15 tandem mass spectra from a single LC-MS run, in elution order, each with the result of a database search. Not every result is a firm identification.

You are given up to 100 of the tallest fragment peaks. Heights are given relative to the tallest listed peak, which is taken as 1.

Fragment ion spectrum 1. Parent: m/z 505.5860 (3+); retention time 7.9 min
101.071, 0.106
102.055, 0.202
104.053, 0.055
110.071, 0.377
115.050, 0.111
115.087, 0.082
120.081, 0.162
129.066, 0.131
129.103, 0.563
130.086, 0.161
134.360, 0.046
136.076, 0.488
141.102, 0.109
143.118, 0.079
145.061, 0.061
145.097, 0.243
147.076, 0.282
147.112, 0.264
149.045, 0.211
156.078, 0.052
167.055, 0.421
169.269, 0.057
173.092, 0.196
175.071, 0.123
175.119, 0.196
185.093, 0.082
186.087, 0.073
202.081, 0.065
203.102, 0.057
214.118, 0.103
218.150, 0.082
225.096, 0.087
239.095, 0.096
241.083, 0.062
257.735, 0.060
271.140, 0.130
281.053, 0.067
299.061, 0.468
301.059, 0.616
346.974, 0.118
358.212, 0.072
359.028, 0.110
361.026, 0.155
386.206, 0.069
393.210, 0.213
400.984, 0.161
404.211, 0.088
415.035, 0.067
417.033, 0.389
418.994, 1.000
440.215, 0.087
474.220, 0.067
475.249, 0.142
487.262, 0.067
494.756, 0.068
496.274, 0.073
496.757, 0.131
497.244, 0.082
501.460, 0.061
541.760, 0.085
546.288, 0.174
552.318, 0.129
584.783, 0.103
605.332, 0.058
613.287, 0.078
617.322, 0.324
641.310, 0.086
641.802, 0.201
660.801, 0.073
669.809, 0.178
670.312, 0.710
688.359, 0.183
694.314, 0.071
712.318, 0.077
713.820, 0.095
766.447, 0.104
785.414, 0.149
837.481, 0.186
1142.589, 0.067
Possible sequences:
1) ETK[GG]QEPAAAAEQK | very high
Mods: a diglycine remnant of ubiquitin on K3
Elemental formula: C62H103N19O25
Annotation:
| m/z | ion |
|---|---|
| 147.11 | y1 |
| 404.21 | y3 |
| 475.25 | y4 |
| 546.29 | y5 |
| 617.32 | y6 |
| 688.36 | y7 |
| 785.41 | y8 |
| 393.21 | y8++ |
| 129.10 | y1-H2O |
| 130.09 | y1-NH3 |
| 386.21 | y3-H2O |
| 712.32 | b5-H2O |
| 102.06 | a1 |
| 203.10 | a2 |
| 101.07 | imm Q |

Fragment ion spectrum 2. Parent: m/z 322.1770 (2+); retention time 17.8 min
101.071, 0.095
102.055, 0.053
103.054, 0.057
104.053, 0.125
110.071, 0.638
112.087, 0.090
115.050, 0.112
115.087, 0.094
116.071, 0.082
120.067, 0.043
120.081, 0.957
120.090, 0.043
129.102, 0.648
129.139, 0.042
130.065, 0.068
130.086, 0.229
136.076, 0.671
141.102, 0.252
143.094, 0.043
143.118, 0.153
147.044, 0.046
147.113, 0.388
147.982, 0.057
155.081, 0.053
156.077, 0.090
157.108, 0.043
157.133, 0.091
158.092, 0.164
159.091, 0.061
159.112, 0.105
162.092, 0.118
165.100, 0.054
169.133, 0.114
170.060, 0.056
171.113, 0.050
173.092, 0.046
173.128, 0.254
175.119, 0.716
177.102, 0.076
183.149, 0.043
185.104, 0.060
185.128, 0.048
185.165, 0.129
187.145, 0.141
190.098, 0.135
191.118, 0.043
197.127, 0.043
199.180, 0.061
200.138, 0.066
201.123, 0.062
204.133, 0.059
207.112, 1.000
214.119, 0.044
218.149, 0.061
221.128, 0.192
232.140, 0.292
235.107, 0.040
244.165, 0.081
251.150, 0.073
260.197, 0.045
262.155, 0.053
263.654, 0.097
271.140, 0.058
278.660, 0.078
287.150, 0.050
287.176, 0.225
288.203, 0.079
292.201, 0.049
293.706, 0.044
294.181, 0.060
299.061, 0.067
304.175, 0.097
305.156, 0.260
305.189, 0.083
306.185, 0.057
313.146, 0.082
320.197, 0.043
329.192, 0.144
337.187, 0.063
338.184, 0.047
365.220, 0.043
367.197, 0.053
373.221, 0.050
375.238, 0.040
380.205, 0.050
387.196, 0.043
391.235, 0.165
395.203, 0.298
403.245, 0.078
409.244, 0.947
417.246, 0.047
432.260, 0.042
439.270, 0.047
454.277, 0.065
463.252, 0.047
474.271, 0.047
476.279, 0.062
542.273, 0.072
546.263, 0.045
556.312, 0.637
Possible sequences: no confident match

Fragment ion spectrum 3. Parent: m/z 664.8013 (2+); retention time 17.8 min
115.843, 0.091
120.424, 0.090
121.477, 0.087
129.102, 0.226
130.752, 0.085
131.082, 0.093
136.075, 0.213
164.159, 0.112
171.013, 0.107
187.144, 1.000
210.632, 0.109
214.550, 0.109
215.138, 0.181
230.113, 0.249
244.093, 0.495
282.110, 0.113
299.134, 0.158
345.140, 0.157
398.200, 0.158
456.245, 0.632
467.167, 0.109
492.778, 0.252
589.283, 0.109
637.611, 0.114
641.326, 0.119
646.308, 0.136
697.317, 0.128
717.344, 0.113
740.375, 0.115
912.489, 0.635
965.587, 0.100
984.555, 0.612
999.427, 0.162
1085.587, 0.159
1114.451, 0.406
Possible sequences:
1) TLDGGEDGQPPDK | high
Mods: none
Elemental formula: C54H85N15O24
Annotation:
| m/z | ion |
|---|---|
| 456.25 | y4 |
| 641.33 | y6 |
| 999.43 | y10 |
| 1114.45 | y11 |
| 215.14 | b2 |
| 129.10 | y1-H2O |
| 187.14 | a2 |
| 244.09 | int(GGE) |

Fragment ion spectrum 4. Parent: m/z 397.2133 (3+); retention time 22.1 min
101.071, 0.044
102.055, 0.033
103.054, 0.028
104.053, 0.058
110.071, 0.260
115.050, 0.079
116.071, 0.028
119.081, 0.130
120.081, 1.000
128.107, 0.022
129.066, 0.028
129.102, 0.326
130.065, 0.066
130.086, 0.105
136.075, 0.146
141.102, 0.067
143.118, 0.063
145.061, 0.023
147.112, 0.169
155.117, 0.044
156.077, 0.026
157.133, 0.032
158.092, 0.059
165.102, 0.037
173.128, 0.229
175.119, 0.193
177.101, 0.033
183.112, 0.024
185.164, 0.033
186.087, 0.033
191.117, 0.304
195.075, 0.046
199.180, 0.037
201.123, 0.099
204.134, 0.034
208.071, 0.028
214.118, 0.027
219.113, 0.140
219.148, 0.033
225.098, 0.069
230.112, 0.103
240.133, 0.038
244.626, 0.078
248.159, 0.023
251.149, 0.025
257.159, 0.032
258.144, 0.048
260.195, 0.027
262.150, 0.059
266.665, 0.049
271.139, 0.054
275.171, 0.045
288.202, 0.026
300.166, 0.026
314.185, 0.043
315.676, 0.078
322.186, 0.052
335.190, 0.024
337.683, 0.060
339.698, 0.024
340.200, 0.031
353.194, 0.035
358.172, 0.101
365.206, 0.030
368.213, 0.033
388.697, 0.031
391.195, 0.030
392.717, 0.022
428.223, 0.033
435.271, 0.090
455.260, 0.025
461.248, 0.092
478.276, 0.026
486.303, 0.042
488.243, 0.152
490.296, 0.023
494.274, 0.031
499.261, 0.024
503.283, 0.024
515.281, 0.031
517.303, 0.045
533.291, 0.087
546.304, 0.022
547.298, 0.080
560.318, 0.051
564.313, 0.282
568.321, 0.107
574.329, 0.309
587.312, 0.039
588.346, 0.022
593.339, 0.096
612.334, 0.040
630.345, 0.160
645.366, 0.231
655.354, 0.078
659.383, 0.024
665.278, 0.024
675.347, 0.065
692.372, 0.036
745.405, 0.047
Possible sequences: no reliable match

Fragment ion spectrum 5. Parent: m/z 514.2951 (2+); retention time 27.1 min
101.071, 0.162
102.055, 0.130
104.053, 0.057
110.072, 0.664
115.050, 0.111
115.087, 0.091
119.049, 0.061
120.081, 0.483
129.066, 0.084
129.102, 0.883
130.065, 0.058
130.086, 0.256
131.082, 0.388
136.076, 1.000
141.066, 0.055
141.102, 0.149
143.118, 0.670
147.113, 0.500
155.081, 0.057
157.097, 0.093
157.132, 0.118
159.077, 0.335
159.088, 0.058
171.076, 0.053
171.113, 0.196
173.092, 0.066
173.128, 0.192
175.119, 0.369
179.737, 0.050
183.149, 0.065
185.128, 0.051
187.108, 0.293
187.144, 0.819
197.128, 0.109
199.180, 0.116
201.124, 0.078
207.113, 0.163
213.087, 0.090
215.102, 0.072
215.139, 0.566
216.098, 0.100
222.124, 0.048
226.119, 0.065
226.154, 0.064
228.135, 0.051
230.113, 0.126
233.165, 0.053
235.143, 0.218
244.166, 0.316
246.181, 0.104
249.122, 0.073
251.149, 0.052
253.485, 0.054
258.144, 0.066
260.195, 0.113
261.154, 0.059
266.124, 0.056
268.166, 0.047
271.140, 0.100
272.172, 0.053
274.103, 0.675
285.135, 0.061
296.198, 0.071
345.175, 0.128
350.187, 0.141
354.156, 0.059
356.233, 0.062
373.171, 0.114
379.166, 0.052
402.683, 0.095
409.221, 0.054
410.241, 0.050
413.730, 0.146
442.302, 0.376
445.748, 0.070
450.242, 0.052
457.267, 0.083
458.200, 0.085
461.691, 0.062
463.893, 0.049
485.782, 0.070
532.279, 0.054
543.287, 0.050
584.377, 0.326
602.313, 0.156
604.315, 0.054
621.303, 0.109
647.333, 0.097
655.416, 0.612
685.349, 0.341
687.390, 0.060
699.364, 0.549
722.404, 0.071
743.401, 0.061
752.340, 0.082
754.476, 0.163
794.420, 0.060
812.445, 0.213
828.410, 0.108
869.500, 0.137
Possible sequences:
1) SADVAAAPVVK | high
Mods: none
Elemental formula: C45H78N12O15
Annotation:
| m/z | ion |
|---|---|
| 147.11 | y1 |
| 246.18 | y2 |
| 442.30 | y4 |
| 584.38 | y6 |
| 655.42 | y7 |
| 754.48 | y8 |
| 869.50 | y9 |
| 159.08 | b2 |
| 274.10 | b3 |
| 373.17 | b4 |
| 129.10 | y1-H2O |
| 130.09 | y1-NH3 |
| 141.07 | b2-H2O |
| 131.08 | a2 |
| 345.18 | a4 |
| 268.17 | int(APV) |
| 296.20 | int(PVV) |

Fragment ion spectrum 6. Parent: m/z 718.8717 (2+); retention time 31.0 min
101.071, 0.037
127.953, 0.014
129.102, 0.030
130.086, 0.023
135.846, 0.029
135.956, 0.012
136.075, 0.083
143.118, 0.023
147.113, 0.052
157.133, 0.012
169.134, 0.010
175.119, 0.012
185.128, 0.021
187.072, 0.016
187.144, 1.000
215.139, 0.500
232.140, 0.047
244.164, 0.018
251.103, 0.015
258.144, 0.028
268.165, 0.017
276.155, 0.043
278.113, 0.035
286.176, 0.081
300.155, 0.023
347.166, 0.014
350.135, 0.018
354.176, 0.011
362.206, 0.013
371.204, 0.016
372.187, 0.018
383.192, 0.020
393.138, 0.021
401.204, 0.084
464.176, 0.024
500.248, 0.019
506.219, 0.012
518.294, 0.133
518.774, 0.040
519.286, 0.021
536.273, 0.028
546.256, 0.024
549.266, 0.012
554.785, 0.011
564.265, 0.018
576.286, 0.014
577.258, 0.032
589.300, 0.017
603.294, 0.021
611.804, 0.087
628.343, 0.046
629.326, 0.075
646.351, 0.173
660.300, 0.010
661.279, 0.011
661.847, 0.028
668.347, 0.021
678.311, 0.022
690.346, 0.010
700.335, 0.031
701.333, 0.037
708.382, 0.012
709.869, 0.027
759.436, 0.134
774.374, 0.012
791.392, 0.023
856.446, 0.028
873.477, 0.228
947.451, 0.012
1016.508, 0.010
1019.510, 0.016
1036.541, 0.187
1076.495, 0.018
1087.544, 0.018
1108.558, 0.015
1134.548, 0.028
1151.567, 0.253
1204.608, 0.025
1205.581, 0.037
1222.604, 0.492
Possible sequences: none found

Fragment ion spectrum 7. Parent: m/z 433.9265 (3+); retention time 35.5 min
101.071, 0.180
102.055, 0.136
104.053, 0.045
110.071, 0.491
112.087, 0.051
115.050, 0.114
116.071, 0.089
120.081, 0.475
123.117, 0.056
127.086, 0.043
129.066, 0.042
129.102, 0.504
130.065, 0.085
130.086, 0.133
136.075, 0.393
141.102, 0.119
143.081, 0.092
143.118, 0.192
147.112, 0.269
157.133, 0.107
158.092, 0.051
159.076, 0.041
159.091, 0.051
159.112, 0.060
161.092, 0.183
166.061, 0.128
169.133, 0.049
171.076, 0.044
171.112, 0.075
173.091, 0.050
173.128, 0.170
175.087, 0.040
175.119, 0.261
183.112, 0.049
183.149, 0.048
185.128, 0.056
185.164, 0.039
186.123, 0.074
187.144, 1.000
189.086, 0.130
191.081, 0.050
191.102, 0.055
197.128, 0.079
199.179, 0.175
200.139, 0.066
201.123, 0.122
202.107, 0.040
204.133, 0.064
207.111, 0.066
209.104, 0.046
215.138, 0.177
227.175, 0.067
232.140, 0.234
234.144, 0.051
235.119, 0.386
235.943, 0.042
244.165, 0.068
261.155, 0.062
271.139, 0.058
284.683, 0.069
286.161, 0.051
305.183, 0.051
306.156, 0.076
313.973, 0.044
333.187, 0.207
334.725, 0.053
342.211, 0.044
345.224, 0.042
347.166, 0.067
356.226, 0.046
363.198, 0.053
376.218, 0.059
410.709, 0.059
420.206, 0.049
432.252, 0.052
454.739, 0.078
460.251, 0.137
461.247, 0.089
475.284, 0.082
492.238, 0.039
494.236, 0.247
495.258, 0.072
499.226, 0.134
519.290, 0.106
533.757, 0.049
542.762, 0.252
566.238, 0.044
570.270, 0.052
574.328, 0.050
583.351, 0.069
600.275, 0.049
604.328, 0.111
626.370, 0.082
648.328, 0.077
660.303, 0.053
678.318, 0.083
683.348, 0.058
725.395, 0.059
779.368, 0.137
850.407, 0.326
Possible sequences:
1) VK[GG]QLLEVAASK | high
Mods: a diglycine remnant of ubiquitin on K2
Elemental formula: C57H102N16O18
Taxon: Arabidopsis thaliana
Annotation:
| m/z | ion |
|---|---|
| 147.11 | y1 |
| 234.14 | y2 |
| 305.18 | y3 |
| 376.22 | y4 |
| 475.28 | y5 |
| 604.33 | y6 |
| 342.21 | b2 |
| 583.35 | b4 |
| 129.10 | y1-H2O |
| 130.09 | y1-NH3 |
| 101.07 | imm Q |
| 102.06 | imm E |

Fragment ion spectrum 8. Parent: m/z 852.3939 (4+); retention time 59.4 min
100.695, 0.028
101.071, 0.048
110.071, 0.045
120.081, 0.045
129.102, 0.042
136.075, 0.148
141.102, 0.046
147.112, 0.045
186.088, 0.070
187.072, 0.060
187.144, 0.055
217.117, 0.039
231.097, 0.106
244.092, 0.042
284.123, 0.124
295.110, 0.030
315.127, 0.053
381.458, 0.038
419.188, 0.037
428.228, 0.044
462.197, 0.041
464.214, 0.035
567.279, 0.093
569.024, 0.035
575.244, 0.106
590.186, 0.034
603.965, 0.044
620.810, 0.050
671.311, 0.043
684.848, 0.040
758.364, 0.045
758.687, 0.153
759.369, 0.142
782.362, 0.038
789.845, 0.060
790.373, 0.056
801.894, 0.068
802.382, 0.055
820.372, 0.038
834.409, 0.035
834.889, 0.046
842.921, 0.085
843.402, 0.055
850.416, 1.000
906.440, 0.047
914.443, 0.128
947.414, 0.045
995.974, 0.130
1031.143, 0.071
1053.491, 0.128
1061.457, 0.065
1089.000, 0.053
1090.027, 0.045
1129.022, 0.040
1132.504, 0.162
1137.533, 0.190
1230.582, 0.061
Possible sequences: no reliable match

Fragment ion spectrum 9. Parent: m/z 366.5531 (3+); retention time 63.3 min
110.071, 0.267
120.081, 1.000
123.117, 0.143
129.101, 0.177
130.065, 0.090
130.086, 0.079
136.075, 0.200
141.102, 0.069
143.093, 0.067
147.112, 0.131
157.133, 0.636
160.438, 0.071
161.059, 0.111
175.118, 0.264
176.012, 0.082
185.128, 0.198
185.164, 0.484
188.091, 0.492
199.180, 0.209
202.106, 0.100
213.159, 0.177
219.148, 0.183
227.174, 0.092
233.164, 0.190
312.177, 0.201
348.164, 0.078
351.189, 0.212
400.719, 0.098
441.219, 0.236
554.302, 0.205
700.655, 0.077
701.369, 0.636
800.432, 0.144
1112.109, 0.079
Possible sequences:
1) ALLVFIEHR | high
2) LVALFLEHR | very low
Mods: none
Elemental formula: C52H84N14O12
Annotation for the first candidate:
| m/z | ion |
|---|---|
| 175.12 | y1 |
| 312.18 | y2 |
| 441.22 | y3 |
| 554.30 | y4 |
| 701.37 | y5 |
| 351.19 | y5++ |
| 800.43 | y6 |
| 400.72 | y6++ |
| 185.13 | b2 |
| 157.13 | a2 |
| 185.16 | int(LV-CO) |
| 199.18 | int(LL-CO) |
| 213.16 | int(LV) |
| 227.17 | int(LL) |
| 110.07 | imm H |
| 120.08 | imm F |

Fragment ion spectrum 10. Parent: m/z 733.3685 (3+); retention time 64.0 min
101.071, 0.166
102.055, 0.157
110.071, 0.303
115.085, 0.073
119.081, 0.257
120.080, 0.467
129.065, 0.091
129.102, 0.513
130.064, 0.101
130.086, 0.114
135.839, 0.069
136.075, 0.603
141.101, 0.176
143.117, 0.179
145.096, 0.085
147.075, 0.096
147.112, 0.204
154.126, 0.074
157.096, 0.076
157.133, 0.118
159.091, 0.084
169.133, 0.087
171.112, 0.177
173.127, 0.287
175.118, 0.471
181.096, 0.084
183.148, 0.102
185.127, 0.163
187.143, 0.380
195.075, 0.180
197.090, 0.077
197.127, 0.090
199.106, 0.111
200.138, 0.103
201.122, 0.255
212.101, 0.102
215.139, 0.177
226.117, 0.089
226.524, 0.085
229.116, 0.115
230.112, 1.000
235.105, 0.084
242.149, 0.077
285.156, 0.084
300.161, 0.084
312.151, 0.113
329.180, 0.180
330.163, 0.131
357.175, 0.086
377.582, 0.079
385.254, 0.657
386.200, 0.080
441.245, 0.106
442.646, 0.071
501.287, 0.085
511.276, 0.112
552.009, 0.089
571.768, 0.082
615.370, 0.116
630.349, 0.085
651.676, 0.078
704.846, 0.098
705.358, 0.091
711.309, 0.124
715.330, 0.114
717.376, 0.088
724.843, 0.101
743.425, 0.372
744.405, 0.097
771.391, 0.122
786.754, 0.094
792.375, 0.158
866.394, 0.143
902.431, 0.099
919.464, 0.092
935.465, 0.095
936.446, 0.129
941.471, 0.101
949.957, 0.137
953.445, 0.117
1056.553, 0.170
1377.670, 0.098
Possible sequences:
1) TQVTVEYYNDK[GG]GAMVPIR | moderate
Annotation:
| m/z | ion |
|---|---|
| 175.12 | y1 |
| 385.25 | y3 |
| 615.37 | y5 |
| 743.43 | y7 |
| 1377.67 | y11 |
| 935.47 | y15++ |
| 230.11 | b2 |
| 329.18 | b3 |
| 792.38 | b13++ |
| 212.10 | b2-H2O |
| 312.15 | b3-NH3 |
| 330.16 | int(TVE) |
| 101.07 | imm Q |
| 102.06 | imm E |
| 136.08 | imm Y |

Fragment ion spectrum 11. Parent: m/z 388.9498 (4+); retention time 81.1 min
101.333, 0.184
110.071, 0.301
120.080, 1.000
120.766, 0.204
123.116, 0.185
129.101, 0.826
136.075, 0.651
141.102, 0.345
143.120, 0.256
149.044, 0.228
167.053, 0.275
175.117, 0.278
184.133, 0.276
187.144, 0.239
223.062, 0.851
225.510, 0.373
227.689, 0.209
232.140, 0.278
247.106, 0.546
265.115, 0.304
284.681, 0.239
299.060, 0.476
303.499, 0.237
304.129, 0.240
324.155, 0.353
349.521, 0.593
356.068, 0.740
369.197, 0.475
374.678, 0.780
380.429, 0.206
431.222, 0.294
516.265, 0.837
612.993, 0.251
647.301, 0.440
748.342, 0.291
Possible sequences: unknown

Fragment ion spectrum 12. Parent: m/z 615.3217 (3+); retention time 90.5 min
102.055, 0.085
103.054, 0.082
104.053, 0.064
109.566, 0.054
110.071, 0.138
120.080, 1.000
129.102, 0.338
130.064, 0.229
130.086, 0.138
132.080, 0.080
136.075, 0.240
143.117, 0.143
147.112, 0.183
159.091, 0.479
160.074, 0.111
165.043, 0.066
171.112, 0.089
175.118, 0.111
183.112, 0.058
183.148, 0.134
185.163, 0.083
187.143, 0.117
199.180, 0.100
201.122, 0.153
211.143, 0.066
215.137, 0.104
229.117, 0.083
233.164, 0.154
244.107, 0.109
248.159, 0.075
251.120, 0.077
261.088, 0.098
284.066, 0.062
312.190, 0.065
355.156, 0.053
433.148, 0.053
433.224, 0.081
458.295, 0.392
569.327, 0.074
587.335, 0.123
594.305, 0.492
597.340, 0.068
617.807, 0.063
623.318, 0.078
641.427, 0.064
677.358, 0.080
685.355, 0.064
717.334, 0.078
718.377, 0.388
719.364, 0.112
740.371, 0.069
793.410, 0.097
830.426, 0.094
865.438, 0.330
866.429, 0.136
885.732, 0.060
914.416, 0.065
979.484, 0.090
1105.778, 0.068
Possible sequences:
1) AKEFFLGWFMEPLTK | very high
Mods: none
Elemental formula: C91H130N18O21S
Annotation:
| m/z | ion |
|---|---|
| 147.11 | y1 |
| 248.16 | y2 |
| 458.30 | y4 |
| 587.34 | y5 |
| 718.38 | y6 |
| 865.44 | y7 |
| 433.22 | y7++ |
| 623.32 | b5 |
| 793.41 | b7 |
| 129.10 | y1-H2O |
| 130.09 | y1-NH3 |
| 569.33 | y5-H2O |
| 183.11 | b2-NH3 |
| 719.36 | b6-NH3 |
| 143.12 | int(LG-CO) |
| 171.11 | int(LG) |
| 183.15 | int(PL-CO) |
| 187.14 | int(LT-CO) |
| 211.14 | int(PL) |
| 215.14 | int(LT) |
| 244.11 | int(GW) |
| 261.09 | int(ME) |
| 312.19 | int(PLT) |
| 102.06 | imm E |
| 104.05 | imm M |
| 120.08 | imm F |
| 159.09 | imm W |

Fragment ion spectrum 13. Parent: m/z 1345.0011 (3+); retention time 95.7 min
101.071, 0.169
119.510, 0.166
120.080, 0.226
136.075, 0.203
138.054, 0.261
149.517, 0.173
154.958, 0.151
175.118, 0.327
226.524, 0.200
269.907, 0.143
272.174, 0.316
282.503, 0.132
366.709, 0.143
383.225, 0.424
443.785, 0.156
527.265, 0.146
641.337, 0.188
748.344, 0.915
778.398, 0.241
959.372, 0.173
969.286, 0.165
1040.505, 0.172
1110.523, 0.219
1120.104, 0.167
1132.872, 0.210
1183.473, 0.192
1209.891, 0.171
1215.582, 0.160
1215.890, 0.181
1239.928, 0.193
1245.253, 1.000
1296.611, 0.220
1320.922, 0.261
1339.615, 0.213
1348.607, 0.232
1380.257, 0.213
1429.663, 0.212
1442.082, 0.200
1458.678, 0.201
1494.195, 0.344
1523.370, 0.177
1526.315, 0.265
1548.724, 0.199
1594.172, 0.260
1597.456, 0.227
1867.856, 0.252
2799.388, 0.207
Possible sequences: unassigned

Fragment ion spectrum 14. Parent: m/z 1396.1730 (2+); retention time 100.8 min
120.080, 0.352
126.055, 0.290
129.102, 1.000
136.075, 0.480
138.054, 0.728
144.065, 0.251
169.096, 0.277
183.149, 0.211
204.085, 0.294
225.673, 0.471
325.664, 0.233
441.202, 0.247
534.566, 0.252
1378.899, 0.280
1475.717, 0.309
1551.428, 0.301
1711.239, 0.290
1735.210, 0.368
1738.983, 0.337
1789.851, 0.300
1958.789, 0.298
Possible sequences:
1) KEKDVIAAM[Oxidation]EQDTDELK[GG]QETPSR | very low
2) KEK[GG]DVIAAM[Oxidation]EQDTDELKQETPSR | very low
3) K[GG]EKDVIAAM[Oxidation]EQDTDELKQETPSR | very low
Annotation for the first candidate:
| m/z | ion |
|---|---|
| 1789.85 | y14 |
| 1475.72 | b13 |

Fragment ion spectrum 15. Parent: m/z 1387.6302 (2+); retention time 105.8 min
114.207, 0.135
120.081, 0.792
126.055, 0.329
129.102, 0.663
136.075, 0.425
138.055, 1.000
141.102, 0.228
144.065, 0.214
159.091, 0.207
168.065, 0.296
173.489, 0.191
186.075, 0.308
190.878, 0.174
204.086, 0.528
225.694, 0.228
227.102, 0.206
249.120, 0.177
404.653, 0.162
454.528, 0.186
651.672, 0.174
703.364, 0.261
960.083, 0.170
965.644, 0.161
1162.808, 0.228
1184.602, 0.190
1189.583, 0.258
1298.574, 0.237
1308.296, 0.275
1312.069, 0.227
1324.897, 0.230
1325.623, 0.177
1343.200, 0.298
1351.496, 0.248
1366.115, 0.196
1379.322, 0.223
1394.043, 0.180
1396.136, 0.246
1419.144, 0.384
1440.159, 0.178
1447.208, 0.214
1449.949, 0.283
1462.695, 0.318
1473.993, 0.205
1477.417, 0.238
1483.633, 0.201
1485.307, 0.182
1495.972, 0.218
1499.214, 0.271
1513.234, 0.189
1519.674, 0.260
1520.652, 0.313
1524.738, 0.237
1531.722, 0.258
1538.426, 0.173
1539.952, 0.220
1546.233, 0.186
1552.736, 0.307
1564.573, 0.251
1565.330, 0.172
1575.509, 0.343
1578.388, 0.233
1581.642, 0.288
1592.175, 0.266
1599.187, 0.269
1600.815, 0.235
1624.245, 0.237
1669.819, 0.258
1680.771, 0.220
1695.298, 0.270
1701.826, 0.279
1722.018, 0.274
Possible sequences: unidentified

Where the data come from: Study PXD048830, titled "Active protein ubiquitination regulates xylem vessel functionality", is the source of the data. The sample comes from Arabidopsis thaliana. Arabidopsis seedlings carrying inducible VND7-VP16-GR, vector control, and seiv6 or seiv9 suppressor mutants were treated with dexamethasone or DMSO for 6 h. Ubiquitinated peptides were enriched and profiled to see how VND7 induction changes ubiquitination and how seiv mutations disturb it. Urea lysis, filter-aided trypsin digestion, K-ε-GG immunoaffinity enrichment of ubiquitinated peptides, label-free; EASY-nLC 1200 C18 115 min gradient, Q Exactive Plus, data-dependent TOP15. Conditions of this sample: material: seedling; treatment: dexamethasone (DEX); dose: 10 uM; time: 6 h; medium: Murashige and Skoog medium; extract: ubiquitin remnant (K-ε-GG) peptide immunoprecipitation. The peptides come from proteins digested with trypsin. Spectra from Q Exactive Plus, fragmentation method HCD.